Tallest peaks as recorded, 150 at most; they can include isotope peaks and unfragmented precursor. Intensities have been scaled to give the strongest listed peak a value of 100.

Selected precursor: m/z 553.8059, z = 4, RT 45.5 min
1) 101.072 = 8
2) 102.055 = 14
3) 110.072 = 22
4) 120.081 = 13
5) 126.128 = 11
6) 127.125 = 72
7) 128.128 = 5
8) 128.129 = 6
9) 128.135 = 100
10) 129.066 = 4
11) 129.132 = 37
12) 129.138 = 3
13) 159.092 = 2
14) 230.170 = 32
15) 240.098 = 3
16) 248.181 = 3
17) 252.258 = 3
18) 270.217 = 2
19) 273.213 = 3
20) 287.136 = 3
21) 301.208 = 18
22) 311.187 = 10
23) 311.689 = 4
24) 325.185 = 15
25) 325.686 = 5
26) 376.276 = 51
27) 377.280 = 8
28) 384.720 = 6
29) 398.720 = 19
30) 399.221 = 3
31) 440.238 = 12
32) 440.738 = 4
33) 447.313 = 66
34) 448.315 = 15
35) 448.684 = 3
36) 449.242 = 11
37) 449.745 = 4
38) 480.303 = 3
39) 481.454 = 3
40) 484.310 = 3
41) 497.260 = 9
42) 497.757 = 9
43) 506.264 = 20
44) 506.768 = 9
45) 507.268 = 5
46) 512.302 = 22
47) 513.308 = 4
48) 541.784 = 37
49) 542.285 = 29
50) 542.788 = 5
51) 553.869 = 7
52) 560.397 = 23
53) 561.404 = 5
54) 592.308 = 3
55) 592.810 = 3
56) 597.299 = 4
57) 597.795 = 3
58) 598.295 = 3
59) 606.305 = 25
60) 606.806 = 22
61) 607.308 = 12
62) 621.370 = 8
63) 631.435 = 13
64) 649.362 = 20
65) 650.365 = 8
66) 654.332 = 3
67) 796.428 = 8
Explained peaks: y1+ (376.276), y2+ (447.313), y3+ (560.397), y4+ (631.435), b1+ (301.208), b4+ (512.302), b5+ (649.362), b5++ (325.185), b6+ (796.428), b6++ (398.720), b7++ (449.242), b8++ (506.264), b9++ (541.784), b10++ (606.305), b7-H2O++ (440.238), b8-H2O++ (497.260), b10-H2O++ (597.299), b11-NH3++ (654.332), a1+ (273.213), a4+ (484.310), a5+ (621.370), TNA internal (287.136), Imm-Q (101.072), Imm-E (102.055), Imm-H (110.072), Imm-F (120.081), cleaved tag (230.170), reporter ion (126.128), reporter ion (127.125), reporter ion (128.128), reporter ion (128.129), reporter ion (128.135), reporter ion (129.132), reporter ion (129.138), b5++ isotope (325.686), y1+ isotope (377.280), b6++ isotope (399.221), b7-H2O++ isotope (440.738), y2+ isotope (448.315), b7++ isotope (449.745), b8-H2O++ isotope (497.757), b8++ isotope (506.768), b8++ 2nd isotope (507.268), b4+ isotope (513.308), b9++ isotope (542.285), b9++ 2nd isotope (542.788), y3+ isotope (561.404), b10-H2O++ isotope (597.795), b10-H2O++ 2nd isotope (598.295), b10++ isotope (606.806), b10++ 2nd isotope (607.308), b5+ isotope (650.365)
Interpretation: (+229.16)-APGGHFTNAEIEQALAK(+229.16)
How sure: very strong
Alternatives: none in contention
Modifications: a TMT 6/10/11-plex tag on the N-terminus and a TMT 6/10/11-plex tag on K17 | Chemical formula: C93[13C]8H160N24[15N]2O29 | Precursor mass error: -4.9 ppm | Intensity explained: 94% | Cleavages seen: 12 of 16 | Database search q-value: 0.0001 | Precursor neutral mass: 2211.194 Da | Order not fixed by the main ion series: P2-G4, I11-Q13

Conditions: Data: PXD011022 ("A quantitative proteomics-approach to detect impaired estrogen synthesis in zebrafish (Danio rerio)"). This one is from Danio rerio. Sample details: material: liver; time: 21 days exposure. Digested with trypsin. The spectra were recorded on Q Exactive.